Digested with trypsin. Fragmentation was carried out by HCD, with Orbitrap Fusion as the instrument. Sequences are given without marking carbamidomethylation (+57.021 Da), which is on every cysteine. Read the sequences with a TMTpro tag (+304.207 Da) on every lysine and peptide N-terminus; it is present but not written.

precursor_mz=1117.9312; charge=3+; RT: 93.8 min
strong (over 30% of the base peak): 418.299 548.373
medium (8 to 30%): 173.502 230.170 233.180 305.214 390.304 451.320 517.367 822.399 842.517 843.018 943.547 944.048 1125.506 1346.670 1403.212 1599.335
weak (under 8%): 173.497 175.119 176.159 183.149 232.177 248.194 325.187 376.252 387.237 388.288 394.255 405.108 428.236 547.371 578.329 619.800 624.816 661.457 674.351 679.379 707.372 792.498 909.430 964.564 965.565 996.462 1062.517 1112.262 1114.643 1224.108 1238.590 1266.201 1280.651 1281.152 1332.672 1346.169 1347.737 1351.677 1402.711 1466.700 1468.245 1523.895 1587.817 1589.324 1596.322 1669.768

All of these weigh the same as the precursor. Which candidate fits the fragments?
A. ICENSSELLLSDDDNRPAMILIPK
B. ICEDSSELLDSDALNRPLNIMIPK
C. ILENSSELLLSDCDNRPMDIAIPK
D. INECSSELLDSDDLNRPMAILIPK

B. The b and y ions that match come to 10 for A, 20 for B, 7 for C and 10 for D.

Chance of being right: 0.99
Fragment ions: 305.214 cleaved tag | 325.187 internal PLN | 390.304 a1 | 405.108 internal CED | 418.299 b1 | 451.320 y1 | 548.373 y2 | 578.329 b2 | 661.457 y3 | 679.379 a3 | 707.372 b3 | 792.498 y4 | 822.399 b4 | 842.517 y12 2+ | 843.018 y12 2+ iso1 | 909.430 b5 | 943.547 y14 2+ | 944.048 y14 2+ iso1 | 996.462 b6 | 1112.262 prec-NH3 3+ | 1125.506 b7 | 1224.108 b19 2+ | 1238.590 b8 | 1280.651 b20 2+ | 1281.152 b20 2+ iso1 | 1346.169 b21 2+ | 1346.670 b21 2+ iso1 | 1351.677 b9 | 1402.711 b22 2+ | 1466.700 b10